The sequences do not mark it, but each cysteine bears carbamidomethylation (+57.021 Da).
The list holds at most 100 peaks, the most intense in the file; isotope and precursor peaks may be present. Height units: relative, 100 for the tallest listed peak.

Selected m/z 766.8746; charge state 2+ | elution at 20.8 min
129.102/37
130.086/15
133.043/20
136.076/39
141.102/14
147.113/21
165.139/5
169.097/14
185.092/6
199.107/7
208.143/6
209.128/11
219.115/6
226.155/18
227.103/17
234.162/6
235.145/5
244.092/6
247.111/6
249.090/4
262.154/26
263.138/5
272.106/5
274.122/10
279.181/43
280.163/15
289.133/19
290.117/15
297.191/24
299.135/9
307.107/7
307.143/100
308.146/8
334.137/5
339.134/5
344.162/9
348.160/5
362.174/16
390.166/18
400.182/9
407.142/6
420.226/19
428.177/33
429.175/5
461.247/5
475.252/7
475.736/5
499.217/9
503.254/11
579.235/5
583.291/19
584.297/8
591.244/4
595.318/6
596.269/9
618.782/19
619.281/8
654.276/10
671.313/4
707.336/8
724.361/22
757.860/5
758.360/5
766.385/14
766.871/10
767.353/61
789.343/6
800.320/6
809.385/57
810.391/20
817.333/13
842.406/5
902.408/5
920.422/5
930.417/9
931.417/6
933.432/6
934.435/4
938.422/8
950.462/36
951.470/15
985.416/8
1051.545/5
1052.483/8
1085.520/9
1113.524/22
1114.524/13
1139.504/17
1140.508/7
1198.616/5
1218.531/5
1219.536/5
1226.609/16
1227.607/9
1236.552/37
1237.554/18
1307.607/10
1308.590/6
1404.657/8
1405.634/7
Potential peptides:
1. KPAPSNEPEYLCK 99%
Modified residues: only the fixed ones | Chemical formula: C67H105N17O22S | Bond coverage: 11 of 12 | Precursor neutral mass: 1531.735 Da | Order taken from the database: P8-E9
Peak identities: 129.102 y1-18, 130.086 y1-17, 133.043 imm C(cam), 136.076 imm Y, 141.102 internal PA-28, 147.113 y1, 169.097 internal PA, 185.092 internal PS, 199.107 internal EP-28, 208.143 b2-18, 209.128 b2-17, 226.155 b2, 227.103 internal EP, 244.092 internal NE, 274.122 internal LC, 279.181 b3-18, 280.163 b3-17, 289.133 y2-18, 290.117 y2-17, 297.191 b3, 299.135 internal PSN, 307.143 y2, 308.146 y2 iso1, 390.166 internal PEY, 420.226 y3, 428.177 internal PSNE, 475.736 b9^2, 503.254 internal PEYL, 583.291 y4, 584.297 y4 iso1, 595.318 b6, 596.269 internal PAPSNE, 618.782 y10^2, 619.281 y10^2 iso1, 654.276 internal PSNEPE, 707.336 b7-17, 724.361 b7, 757.860 prec-18^2, 758.360 prec-18^2 iso1, 766.871 prec^2, 809.385 y6, 810.391 y6 iso1, 920.422 y7-18, 933.432 b9-17, 934.435 b9-17 iso1, 938.422 y7, 950.462 b9, 951.470 b9 iso1, 1052.483 y8, 1085.520 a10, 1113.524 b10, 1114.524 b10 iso1, 1139.504 y9, 1140.508 y9 iso1, 1198.616 a11, 1218.531 y10-18, 1219.536 y10-18 iso1, 1226.609 b11, 1227.607 b11 iso1, 1236.552 y10, 1237.554 y10 iso1, 1307.607 y11, 1404.657 y12

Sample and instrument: Sample conditions: run type: standard. The experiment used HCD for fragmentation. The sample consists of synthetic peptides.